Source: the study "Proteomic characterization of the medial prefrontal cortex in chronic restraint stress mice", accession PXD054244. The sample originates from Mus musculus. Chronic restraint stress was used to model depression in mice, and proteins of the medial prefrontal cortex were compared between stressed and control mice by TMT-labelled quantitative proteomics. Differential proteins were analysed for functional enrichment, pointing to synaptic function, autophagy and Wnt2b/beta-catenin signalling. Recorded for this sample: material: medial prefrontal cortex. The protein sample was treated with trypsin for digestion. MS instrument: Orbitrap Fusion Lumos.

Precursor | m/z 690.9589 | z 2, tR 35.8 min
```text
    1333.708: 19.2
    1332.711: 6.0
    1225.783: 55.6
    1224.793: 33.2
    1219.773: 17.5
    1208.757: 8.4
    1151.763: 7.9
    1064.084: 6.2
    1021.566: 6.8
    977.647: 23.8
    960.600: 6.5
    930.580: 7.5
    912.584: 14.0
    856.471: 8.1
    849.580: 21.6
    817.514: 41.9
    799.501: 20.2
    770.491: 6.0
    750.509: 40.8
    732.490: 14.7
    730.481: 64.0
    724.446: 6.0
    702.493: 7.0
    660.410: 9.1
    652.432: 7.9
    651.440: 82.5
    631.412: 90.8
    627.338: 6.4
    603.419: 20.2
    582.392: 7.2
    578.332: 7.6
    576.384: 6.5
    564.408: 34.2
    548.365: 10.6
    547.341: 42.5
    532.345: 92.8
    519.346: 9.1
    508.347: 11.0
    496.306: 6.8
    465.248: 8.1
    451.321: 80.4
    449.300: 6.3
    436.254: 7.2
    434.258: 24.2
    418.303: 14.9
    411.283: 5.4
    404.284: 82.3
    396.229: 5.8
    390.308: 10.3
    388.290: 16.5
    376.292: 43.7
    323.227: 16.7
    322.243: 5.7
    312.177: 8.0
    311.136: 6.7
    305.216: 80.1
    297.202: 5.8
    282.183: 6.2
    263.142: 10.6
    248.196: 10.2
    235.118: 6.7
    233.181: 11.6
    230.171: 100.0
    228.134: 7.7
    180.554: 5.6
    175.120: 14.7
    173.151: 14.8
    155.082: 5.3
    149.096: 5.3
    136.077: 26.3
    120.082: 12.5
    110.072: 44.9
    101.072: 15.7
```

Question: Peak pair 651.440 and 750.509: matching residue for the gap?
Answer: It works out to 99.069, which fits valine (V) (residue mass 99.068).

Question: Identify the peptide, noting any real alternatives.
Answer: [TMTpro]-VQVVSIK[TMTpro]
Assignment confidence: near certain, 98%
Lower-ranked matches: n/a

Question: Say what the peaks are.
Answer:
451.321	y(1)
564.408	y(2)
651.440	y(3)
750.509	y(4)
849.580	y(5)
977.647	y(6)
404.284	b(1)
532.345	b(2)
631.412	b(3)
730.481	b(4)
817.514	b(5)
732.490	y(4)-H2O
960.600	y(6)-NH3
799.501	b(5)-H2O
912.584	b(6)-H2O
376.292	a(1)
603.419	a(3)
228.134	internal-QV
101.072	Q immonium
305.216	intact tag

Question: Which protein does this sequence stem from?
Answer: Guanine nucleotide-binding protein subunit alpha-13 (Gna13, P27601), residues 300 to 306.